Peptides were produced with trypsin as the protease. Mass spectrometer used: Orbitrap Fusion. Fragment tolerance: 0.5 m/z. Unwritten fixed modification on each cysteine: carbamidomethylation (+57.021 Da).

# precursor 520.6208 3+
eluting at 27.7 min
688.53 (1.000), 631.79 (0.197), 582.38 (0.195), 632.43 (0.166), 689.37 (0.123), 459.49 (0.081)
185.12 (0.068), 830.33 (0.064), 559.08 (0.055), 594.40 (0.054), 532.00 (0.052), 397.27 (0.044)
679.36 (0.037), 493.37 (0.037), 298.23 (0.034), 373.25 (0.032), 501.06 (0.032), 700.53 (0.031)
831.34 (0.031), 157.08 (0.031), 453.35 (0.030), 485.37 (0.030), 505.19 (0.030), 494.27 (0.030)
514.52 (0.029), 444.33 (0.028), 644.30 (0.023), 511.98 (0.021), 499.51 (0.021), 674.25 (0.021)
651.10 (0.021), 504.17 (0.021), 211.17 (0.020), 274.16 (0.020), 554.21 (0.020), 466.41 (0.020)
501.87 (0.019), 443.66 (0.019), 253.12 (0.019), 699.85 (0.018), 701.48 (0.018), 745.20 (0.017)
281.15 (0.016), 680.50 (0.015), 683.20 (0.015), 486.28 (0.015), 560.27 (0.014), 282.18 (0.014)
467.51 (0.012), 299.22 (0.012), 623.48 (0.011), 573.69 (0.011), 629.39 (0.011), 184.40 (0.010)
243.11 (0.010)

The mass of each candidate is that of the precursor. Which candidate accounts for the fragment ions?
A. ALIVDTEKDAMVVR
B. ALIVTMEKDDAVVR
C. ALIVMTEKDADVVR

Candidate B. Matched b and y ion counts: 15 for A, 19 for B and 17 for C.

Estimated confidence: 99%
Peak labels: 274.16 -> y2, 373.25 -> y3, 444.33 -> y4, 674.25 -> y6, 466.41 -> y8++, 532.00 -> y9++, 582.38 -> y10++, 631.79 -> y11++, 688.53 -> y12++, 459.49 -> y12+++, 185.12 -> b2, 298.23 -> b3, 397.27 -> b4, 594.40 -> b11++